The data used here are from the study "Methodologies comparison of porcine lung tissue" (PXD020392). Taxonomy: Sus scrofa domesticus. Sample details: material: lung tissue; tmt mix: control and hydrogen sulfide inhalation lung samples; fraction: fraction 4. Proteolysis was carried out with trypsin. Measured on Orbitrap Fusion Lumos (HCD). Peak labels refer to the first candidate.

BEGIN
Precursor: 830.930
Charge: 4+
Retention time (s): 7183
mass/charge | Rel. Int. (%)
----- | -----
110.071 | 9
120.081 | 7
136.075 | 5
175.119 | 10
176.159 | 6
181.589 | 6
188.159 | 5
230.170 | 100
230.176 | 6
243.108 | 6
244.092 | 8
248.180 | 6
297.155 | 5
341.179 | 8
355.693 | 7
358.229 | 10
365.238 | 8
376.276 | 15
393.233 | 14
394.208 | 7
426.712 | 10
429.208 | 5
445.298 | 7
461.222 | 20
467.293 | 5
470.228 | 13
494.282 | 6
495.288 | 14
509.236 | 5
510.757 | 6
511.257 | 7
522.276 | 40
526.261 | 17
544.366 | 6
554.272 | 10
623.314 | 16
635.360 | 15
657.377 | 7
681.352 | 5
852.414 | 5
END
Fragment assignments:
429.208: y4
526.261: y5 +P
623.314: y6 +P
358.229: b2 +[+229.1629]-GA
495.288: b3 +H
681.352: b5 +GE
341.179: b5²⁺
852.414: b7 +GN
426.712: b7²⁺
470.228: b8²⁺ +S
243.108: y2-H2O
244.092: y2-NH3
509.236: y5-NH3
461.222: b8-H2O²⁺
510.757: b9-H2O²⁺
554.272: b10-H2O²⁺
467.293: a3
297.155: int(PAQ)
394.208: int(PPAQ)
544.366: int(VSK[+229.1629])
657.377: int(SK[+229.1629]PD)
110.071: imm(H)
120.081: imm(F)
230.170: cleaved tag
511.257: b9-H2O²⁺ 13C
ID: [+229.1629]-GAHGEGNSVSLDFQNSLVSK[+229.1629]PDPPPAQN
Estimated confidence: 0.90
Formula: C138[13C]8H228N38[15N]2O48
Calculated mass: 3319.6839 Da
Intensity explained: 67%
Backbone bonds with an ion: 8 of 27
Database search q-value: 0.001
Observed mass: 3319.691 Da
Cleavage: one end was not made by the enzyme